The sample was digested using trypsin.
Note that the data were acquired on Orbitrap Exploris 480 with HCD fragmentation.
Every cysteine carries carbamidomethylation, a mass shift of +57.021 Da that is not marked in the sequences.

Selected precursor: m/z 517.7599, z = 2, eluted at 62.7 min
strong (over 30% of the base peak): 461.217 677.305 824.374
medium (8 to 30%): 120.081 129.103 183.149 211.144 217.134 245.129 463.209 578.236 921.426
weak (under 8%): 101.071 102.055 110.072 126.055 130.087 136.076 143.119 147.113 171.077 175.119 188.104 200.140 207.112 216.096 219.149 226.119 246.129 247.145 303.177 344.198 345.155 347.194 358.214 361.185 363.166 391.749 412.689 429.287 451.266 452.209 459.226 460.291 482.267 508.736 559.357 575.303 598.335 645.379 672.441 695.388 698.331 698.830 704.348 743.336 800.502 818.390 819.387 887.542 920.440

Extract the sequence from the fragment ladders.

The precursor m/z of 517.7599 at charge 2+ translates to a neutral mass of 1033.505 Da.

Here is the y series, read from the C-terminus and starting from water plus a proton (19.018):
y1 175.119: +156.101 = R
y? 303.177: +128.058 = possibly Q, or A + G (order not shown)
y? 463.209: +160.032 = C(+57.02)
y? 578.236: +115.027 = D
y? 677.305: +99.069 = V
y? 824.374: +147.069 = F
y? 921.426: +97.052 = P
Difference between MH+ and the last y ion: 113.09 = L/I

Starting from a proton (1.007), the b series reads from the N-terminus:
b2 211.144: +210.137 = possibly L/I + P (order not shown)
b3 358.214: +147.070 = F

These steps get as far as LPFVDC[128.058]R, leaving the gaps open. Read L as L or I.

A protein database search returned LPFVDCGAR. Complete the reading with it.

128.058: GA, 128.059 by calculation
Peptide mass: 1033.502 Da (calculated).

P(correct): 0.99
Fragment annotation:
  461.22 y8^2
  824.37 y7
  677.31 y6
  578.24 y5
  921.43 y8
  245.13 internal-PF
  217.13 internal-PF-CO
  120.08 imm. F
  183.15 a2
  463.21 y4
  211.14 b2
  175.12 y1
  358.21 b3
  219.15 internal-FV-CO
  344.20 internal-PFV
  459.23 internal-PFVD
  303.18 y3
  412.69 y7^2
  247.15 internal-FV
  452.21 y8-H2O^2